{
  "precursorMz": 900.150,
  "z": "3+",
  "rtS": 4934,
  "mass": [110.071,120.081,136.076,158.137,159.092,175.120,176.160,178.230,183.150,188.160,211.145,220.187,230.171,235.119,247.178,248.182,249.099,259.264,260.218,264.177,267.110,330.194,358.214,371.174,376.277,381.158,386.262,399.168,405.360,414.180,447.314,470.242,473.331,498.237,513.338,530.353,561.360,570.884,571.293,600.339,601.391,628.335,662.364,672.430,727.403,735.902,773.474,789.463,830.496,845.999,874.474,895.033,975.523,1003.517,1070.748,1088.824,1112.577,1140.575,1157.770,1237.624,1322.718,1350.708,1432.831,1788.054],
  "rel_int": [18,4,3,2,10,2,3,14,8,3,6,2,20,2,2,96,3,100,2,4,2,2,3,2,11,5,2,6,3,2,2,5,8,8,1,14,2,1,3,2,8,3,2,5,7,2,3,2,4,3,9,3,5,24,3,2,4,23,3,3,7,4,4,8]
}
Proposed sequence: (tmt)-Q(-nh3)TWVFEHPIFVNSAGTAAGPK(tmt)
Reliability: moderate, 70%
Precursor neutral mass: 2697.428 Da
Fragment matches: 110.071 imm. H; 120.081 imm. F; 159.092 imm. W; 230.171 cleaved tag; 358.214 int(PIF); 376.277 y1; 414.180 int(FEH); 473.331 y2; 530.353 y3; 600.339 a3; 601.391 y4; 628.335 b3; 672.430 y5; 727.403 b4; 773.474 y6; 830.496 y7; 874.474 b5; 975.523 a6; 1003.517 b6; 1112.577 a7; 1140.575 b7; 1237.624 b8; 1322.718 a9; 1350.708 b9

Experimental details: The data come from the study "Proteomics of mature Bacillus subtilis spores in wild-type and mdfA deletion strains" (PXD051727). The material is from Bacillus subtilis PY79. The sample: strain: PY79; material: mature spores; extract: high pH reversed-phase peptide fraction; fraction: 7. Cleaved with trypsin. Instrument for these spectra: Orbitrap Fusion.